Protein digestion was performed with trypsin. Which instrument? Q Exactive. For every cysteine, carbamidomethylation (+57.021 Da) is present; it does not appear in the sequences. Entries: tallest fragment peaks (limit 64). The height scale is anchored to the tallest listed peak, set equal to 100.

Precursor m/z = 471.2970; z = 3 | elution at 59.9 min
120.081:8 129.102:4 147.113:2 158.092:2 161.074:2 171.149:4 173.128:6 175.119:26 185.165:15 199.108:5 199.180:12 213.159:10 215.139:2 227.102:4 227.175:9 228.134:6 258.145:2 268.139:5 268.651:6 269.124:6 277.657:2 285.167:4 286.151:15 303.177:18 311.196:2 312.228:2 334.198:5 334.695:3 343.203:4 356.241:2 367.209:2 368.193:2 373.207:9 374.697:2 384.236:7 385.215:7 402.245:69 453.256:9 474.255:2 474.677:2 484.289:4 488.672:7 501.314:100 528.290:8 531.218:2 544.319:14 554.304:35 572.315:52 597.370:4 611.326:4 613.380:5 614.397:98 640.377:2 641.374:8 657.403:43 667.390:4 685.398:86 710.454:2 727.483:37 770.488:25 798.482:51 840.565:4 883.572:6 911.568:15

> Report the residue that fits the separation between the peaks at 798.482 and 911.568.
The residue mass of leucine or isoleucine (L/I) is 113.084, which matches the gap of 113.086.

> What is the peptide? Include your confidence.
{"RGAVSTLLLVVQR": "confident, 99%"}

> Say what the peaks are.
y1-17: 158.092
y1: 175.119
internal LV-28: 185.165
internal LL-28: 199.180
internal LV: 213.159
internal TL: 215.139
internal LL: 227.175
internal VQ: 228.134
internal AVS: 258.145
b3-17: 268.139
b6-18^2: 277.657
b3: 285.167
y2-17: 286.151
y2: 303.177
internal LVV: 312.228
b7-18^2: 334.198
b7-18^2 iso1: 334.695
b7^2: 343.203
a4: 356.241
b4-17: 367.209
b4: 384.236
y3-17: 385.215
y3: 402.245
b5-18: 453.256
y4-17: 484.289
y4: 501.314
a6: 544.319
b6-18: 554.304
b6: 572.315
y5-17: 597.370
y5: 614.397
a7: 657.403
b7-18: 667.390
b7: 685.398
y6-17: 710.454
y6: 727.483
a8: 770.488
b8: 798.482
y7: 840.565
a9: 883.572
b9: 911.568

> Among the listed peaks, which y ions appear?
y1, y2, y3, y4, y5, y6 and y7.

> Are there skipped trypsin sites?
1 skipped, after R1.

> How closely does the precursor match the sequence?
Error +1.5 ppm vs. calculated m/z 471.2963.